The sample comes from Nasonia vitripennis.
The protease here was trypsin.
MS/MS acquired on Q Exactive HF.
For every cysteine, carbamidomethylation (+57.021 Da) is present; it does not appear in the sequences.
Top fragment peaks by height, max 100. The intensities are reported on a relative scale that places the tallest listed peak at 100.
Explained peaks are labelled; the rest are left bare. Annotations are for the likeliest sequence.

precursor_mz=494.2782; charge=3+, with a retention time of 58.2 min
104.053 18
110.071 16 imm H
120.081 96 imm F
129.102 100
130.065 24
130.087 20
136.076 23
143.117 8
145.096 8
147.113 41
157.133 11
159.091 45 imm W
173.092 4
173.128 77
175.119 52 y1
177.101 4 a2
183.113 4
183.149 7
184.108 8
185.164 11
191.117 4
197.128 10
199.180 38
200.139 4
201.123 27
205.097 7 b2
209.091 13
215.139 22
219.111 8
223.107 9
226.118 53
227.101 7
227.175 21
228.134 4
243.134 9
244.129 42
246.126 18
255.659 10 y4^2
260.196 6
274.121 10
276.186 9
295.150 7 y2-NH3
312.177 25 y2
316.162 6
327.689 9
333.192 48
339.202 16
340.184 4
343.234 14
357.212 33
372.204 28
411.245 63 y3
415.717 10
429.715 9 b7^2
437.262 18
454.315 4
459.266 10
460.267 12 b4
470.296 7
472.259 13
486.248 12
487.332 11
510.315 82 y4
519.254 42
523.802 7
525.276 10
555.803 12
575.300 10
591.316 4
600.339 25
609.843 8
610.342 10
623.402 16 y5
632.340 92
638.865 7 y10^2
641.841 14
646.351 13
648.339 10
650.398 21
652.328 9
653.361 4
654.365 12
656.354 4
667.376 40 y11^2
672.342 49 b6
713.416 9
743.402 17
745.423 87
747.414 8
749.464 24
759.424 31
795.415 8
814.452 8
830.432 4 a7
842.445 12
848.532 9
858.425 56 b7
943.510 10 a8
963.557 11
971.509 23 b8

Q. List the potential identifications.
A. FGVRPDWLVVHR, very high
Another precursor seems to contribute: TVTAM(ox)DVVYALKR/3 at m/z 494.94, with 201.123: b2, 487.332: y4, 650.398: y5, 749.464: y6, 848.532: y7, 963.557: y8